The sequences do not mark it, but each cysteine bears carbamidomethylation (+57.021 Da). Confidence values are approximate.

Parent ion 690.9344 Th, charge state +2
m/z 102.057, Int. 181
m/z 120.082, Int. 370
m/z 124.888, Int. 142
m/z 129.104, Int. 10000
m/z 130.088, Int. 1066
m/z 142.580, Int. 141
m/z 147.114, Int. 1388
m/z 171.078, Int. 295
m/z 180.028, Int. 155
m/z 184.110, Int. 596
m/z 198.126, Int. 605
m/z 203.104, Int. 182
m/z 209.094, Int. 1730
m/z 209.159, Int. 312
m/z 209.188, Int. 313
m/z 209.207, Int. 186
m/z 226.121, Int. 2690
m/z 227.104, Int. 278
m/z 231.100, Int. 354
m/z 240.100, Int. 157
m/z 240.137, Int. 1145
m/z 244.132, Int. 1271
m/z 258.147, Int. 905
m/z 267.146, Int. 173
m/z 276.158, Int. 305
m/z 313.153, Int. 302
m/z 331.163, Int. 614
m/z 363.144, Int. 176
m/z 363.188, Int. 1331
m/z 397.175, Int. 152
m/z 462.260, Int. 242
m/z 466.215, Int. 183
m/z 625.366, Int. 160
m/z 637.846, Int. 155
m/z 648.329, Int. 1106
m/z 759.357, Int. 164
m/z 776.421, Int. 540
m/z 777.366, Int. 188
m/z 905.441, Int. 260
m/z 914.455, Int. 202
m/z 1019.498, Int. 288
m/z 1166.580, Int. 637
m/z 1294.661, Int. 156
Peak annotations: none made
First choice: no peptide assigned
Precursor neutral mass: 1379.854 Da

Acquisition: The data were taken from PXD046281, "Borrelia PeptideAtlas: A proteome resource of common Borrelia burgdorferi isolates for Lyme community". The sample derives from Borreliella burgdorferi. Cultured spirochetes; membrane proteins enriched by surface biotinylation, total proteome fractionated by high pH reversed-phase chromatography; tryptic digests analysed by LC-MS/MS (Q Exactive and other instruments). Experimental condition: strain: B31; time: stationary phase; method: Q Exactive.